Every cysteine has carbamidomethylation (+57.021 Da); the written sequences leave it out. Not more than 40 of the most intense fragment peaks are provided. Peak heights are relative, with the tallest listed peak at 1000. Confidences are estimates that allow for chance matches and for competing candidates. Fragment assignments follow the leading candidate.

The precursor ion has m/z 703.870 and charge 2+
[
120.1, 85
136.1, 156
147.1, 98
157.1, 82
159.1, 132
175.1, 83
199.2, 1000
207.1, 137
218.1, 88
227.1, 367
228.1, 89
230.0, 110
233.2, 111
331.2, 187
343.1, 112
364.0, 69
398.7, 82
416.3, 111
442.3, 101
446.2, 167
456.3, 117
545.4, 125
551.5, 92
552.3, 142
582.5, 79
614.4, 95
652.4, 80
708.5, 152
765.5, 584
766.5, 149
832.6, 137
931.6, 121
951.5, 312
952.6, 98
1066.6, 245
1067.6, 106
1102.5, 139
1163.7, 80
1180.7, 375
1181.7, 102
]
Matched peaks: 147.1 y(1); 218.1 y(2); 331.2 y(3); 446.2 y(4); 545.4 y(5); 708.5 y(6); 765.5 y(7); 951.5 y(8); 1066.6 y(9); 1180.7 y(10); 227.1 b(2); 456.3 b(4); 1163.7 y(10)-17; 199.2 a(2); 614.4 a(5); 136.1 imm Y; 159.1 imm W; 766.5 y(7) iso1; 952.6 y(8) iso1; 1067.6 y(9) iso1; 1181.7 y(10) iso1
Matches:
1) LLNDWGYVDLAK	near certain
Chemical formula: C66H99N15O19 | Matched intensity: 71% | Protein's organism: Methylorubrum extorquens | Neutral mass: 1405.725 Da | Residues whose order the peaks leave open: none

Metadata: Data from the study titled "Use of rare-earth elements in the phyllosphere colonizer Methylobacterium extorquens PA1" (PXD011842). The biological material was derived from Methylorubrum extorquens PA1. The sample: strain: PA1; material: bacterial cells. Protein digestion was performed with trypsin. For these measurements the instrument was Orbitrap Fusion and fragmentation was done by HCD. Fragments were measured at unit resolution, so match them within 0.5 m/z.